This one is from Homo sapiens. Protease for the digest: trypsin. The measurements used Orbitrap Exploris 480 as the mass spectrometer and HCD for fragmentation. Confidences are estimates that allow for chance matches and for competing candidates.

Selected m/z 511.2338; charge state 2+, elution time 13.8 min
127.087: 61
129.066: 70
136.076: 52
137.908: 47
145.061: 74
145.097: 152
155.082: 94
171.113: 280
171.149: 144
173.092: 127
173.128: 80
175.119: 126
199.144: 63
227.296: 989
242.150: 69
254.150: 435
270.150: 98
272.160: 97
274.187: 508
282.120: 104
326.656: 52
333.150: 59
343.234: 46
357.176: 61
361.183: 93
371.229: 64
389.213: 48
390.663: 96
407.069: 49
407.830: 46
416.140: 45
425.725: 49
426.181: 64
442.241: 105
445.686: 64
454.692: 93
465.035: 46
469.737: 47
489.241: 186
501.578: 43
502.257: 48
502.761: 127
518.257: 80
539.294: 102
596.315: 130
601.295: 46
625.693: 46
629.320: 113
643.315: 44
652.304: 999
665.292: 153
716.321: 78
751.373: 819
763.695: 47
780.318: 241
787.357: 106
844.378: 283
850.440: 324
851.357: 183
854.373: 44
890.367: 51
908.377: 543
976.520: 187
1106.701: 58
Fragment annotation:
175.119,y1
665.292,y5
333.150,y5++
357.176,b3
Proposed peptide: QVETEEMR, fairly confident
Monoisotopic mass: 1020.4546 Da
Mass error: -1.5 ppm
Share of listed intensity explained: 4%
Bonds covered: 2 of 7
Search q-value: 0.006
Source protein: Serine/threonine-protein kinase WNK3 (WNK3, Q9BYP7)
Protein positions: 1294-1301
Taxon: Homo sapiens
Observed mass: 1020.453 Da
Residues whose order the peaks leave open: Q1-E3, T4-M7
Likely co-fragmented peptide: ATVVYQGER [z=2] - b2 173.092, b3 272.160, y3 361.183, b4 371.229, y4 489.241, y5 652.304, y6 751.373, y7 850.440